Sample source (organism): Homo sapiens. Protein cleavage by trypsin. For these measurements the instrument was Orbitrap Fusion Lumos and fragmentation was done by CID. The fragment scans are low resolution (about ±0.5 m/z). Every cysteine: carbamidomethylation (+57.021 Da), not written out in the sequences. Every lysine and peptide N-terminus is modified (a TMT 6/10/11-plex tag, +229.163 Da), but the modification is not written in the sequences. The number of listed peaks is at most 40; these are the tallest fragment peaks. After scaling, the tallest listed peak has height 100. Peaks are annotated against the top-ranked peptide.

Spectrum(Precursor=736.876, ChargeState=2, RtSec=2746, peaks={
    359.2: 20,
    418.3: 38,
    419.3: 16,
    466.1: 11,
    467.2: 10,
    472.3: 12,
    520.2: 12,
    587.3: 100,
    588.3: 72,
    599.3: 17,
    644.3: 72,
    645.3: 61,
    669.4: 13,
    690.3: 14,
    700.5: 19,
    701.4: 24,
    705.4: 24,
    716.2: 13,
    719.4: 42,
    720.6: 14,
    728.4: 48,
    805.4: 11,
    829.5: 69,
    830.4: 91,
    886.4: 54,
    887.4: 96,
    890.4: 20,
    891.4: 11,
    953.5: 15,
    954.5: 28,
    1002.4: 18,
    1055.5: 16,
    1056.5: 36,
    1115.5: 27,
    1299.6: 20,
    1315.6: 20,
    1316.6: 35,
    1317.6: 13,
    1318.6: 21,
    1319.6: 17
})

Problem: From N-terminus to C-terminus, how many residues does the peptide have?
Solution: Its length is 11 residues.

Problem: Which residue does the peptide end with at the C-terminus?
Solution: Arginine, R.

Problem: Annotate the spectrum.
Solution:
  587.3 b(3)
  644.3 y(6)
  829.5 b(5)
  886.4 y(8)
  418.3 y(4)
  359.2 b(1)
  700.5 b(4)
  1055.5 b(7)
  472.3 b(2)

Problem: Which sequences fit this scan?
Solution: ELDIEPEGGER, 0.99